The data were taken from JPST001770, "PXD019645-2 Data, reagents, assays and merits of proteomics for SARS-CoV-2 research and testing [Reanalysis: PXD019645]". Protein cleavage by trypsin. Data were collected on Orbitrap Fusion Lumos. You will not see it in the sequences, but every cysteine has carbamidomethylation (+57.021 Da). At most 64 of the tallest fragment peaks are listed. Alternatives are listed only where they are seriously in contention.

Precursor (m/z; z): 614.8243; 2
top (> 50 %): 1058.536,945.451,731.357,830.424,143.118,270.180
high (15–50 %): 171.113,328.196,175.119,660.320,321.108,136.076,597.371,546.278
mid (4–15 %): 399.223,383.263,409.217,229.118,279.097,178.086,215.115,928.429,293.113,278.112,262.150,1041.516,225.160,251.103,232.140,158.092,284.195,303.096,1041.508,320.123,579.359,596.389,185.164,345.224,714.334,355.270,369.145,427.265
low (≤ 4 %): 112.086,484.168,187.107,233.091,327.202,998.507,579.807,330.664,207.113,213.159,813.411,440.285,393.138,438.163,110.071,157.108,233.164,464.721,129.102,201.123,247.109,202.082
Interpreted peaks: y1+ (175.119), y2+ (262.150), y3+ (409.217), y4+ (546.278), y5+ (660.320), y5++ (330.664), y6+ (731.357), y7+ (830.424), y8+ (945.451), y9+ (1058.536), b2+ (171.113), b3+ (284.195), b4+ (399.223), y1-H2O+ (157.108), y1-NH3+ (158.092), y6-NH3+ (714.334), y8-NH3+ (928.429), y8-NH3++ (464.721), y9-NH3+ (1041.508), a2+ (143.118), internal VL-CO (185.164), internal LD-CO (201.123), internal VL (213.159), internal LD (229.118), Imm-H (110.071), Imm-R-NH3 (112.086)
Peptide call: AVLDVANHFSR
Est. probability: 0.99
Alternatives: none
Mods: none; Elemental formula: C54H85N17O16; Calculated mass: 1227.6360 Da; Bonds covered: 9 of 10; Residues the ladder does not order: A1-V2